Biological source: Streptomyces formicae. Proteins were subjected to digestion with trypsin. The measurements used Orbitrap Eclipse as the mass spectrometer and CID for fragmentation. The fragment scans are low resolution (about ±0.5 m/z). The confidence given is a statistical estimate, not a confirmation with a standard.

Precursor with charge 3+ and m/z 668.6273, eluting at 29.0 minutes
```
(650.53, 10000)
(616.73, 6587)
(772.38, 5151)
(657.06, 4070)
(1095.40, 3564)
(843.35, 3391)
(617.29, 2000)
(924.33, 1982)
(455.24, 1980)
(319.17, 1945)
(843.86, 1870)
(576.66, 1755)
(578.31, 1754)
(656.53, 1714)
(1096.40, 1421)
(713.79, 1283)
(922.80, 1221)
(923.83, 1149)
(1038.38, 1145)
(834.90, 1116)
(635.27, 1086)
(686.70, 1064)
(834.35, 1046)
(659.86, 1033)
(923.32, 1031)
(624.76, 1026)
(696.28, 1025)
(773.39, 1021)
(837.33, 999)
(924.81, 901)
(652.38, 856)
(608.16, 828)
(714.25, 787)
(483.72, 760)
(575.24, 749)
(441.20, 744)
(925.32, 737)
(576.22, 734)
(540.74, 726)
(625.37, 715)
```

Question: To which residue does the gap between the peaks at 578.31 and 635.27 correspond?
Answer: Observed difference: 56.96. Matching residue: glycine (G). Residue mass: 57.02.

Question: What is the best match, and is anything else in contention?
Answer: {"(tmtpro)-GSEGHHGNSGWC(cam)DSGR": "confident"}

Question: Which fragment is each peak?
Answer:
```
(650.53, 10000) [unassigned]
(616.73, 6587) [y11^2]
(772.38, 5151) [b5]
(657.06, 4070) [unassigned]
(1095.40, 3564) [y10]
(843.35, 3391) [b13^2]
(617.29, 2000) [unassigned]
(924.33, 1982) [y8]
(455.24, 1980) [b6^2]
(319.17, 1945) [y3]
(843.86, 1870) [unassigned]
(576.66, 1755) [unassigned]
(578.31, 1754) [b3]
(656.53, 1714) [unassigned]
(1096.40, 1421) [y10 13C]
(713.79, 1283) [y13^2]
(922.80, 1221) [unassigned]
(923.83, 1149) [unassigned]
(1038.38, 1145) [y9]
(834.90, 1116) [unassigned]
(635.27, 1086) [b4]
(686.70, 1064) [unassigned]
(834.35, 1046) [b13-H2O^2]
(659.86, 1033) [unassigned]
(923.32, 1031) [unassigned]
(624.76, 1026) [unassigned]
(696.28, 1025) [unassigned]
(773.39, 1021) [b5 13C]
(837.33, 999) [y7]
(924.81, 901) [unassigned]
(652.38, 856) [unassigned]
(608.16, 828) [unassigned]
(714.25, 787) [unassigned]
(483.72, 760) [b7^2]
(575.24, 749) [b9-H2O^2]
(441.20, 744) [unassigned]
(925.32, 737) [unassigned]
(576.22, 734) [unassigned]
(540.74, 726) [b8^2]
(625.37, 715) [unassigned]
```

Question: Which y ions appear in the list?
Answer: y3, y7, y8, y9, y10, y11 and y13.

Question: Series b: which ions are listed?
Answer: b3, b4, b5, b6, b7, b8 and b13.